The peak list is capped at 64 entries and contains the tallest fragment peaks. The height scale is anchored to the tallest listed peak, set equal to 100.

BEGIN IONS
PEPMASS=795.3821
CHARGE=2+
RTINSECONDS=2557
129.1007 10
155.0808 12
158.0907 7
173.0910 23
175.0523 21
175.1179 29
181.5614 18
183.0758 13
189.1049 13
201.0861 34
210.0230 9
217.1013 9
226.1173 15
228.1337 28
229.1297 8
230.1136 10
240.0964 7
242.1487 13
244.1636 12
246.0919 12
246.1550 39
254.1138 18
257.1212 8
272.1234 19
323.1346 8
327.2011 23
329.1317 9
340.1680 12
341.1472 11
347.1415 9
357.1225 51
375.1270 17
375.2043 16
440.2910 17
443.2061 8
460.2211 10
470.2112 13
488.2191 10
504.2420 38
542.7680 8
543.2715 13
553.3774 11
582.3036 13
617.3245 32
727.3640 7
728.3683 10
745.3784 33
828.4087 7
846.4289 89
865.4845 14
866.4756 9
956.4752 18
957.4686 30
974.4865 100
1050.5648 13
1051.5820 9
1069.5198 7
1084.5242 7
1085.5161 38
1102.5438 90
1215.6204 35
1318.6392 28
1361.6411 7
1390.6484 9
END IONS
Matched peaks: 175.12 y1 +R; 246.16 y2 +A; 504.24 y4 +EE; 617.32 y5 +I; 745.38 y6 +Q; 846.43 y7 +T; 974.49 y8 +Q; 1102.54 y9 +Q; 1215.62 y10 +L; 1318.64 y11 +C; 201.09 b2 +EA; 272.12 b3 +A; 375.13 b4 +C; 488.22 b5 +L; 158.09 y1-NH3; 229.13 y2-NH3; 727.36 y6-H2O; 828.41 y7-H2O; 956.48 y8-H2O; 957.47 y8-NH3; 1084.52 y9-H2O; 1085.52 y9-NH3; 542.77 y9-H2O^2; 183.08 b2-H2O; 254.11 b3-H2O; 357.12 b4-H2O; 470.21 b5-H2O; 173.09 a2; 460.22 a5; 175.05 internal AC; 189.10 internal CL-CO; 217.10 internal CL; 230.11 internal QT; 242.15 internal LQ; 246.09 internal AAC; 257.12 internal QQ
Suggested sequence: EAACLQQTQIEEAR [high]
Modifications: none
Theoretical neutral mass: 1588.7515 Da
Matched intensity: 73%
From protein: Agrin (AGRN, O00468)
Position in protein: 647-660
Organism: Homo sapiens
Observed mass: 1588.750 Da
Residues whose order the peaks leave open: E1-A2

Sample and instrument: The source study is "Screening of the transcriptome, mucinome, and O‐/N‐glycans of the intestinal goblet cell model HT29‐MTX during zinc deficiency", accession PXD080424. The sample derives from Homo sapiens. For digestion, trypsin was used. Fragmentation was carried out by HCD, with Orbitrap Eclipse as the instrument.